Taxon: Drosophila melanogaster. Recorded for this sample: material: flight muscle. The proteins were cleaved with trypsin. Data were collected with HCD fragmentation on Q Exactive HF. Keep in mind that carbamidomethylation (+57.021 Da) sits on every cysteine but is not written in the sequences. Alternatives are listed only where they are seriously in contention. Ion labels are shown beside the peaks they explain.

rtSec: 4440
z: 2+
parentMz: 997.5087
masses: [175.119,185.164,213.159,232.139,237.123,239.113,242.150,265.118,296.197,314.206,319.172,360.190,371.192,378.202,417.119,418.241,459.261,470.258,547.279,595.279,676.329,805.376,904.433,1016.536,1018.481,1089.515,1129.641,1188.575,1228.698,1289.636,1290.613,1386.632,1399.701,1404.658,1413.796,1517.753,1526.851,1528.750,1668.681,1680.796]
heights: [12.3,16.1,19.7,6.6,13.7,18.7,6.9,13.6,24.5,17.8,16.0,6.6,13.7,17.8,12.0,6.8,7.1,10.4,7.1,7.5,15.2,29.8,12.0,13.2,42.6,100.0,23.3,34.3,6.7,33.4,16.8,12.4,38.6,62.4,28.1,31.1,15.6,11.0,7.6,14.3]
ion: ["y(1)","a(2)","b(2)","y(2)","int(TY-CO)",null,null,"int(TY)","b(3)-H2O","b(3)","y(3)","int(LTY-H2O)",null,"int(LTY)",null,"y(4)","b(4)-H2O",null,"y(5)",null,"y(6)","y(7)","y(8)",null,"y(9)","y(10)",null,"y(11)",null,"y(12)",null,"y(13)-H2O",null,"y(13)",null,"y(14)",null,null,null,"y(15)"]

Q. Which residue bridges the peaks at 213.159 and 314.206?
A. The gap equals 101.047 and corresponds to threonine (T), which has a residue mass of 101.048.

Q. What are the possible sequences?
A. VLTYLDTVANVEEEVSGR (almost certain, 99%)